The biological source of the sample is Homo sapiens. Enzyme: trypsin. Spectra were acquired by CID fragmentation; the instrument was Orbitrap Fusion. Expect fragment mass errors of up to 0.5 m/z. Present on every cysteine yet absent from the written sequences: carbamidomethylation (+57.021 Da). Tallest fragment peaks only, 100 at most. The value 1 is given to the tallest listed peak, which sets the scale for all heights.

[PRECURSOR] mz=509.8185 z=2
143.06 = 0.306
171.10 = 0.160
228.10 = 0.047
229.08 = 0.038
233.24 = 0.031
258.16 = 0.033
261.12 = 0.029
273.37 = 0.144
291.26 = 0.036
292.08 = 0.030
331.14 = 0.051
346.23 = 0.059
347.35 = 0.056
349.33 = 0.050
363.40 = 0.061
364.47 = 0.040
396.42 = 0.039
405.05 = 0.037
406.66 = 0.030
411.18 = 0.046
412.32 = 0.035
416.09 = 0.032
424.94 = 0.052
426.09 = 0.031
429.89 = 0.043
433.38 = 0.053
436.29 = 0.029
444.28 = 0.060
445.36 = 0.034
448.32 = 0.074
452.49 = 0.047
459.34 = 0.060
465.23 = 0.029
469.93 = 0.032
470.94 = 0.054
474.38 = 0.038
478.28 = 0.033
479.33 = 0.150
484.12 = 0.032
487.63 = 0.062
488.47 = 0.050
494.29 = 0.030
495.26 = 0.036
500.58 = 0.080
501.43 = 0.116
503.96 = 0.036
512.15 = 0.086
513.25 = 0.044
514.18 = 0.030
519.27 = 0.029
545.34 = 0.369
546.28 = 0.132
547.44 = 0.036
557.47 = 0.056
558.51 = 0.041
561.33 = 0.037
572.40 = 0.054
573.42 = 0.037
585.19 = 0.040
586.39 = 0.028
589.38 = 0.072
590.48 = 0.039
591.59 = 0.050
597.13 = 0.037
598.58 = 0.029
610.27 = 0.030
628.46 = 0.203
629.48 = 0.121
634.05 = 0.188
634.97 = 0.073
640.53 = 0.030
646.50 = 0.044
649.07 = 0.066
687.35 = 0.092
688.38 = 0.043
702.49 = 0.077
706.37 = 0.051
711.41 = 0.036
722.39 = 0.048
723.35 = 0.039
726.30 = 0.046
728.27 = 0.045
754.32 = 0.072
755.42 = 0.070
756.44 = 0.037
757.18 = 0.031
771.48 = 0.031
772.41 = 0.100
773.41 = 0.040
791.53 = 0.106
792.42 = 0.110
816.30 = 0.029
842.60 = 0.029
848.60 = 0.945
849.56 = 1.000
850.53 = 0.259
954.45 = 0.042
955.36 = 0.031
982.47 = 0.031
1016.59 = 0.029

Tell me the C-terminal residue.
That is lysine (K).

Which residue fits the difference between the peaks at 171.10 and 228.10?
The observed gap, 57.00, agrees with the residue mass of glycine (G), 57.02.

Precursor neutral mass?
Result 1017.622 Da; calc: (m/z − 1.00728) × 2.

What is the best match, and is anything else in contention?
AVGYALLALK
Assignment confidence: 99%

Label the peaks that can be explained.
143.06 → a2
171.10 → b2
228.10 → b3
331.14 → y3
628.46 → y6
791.53 → y7
848.60 → y8

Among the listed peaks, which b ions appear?
b2 and b3.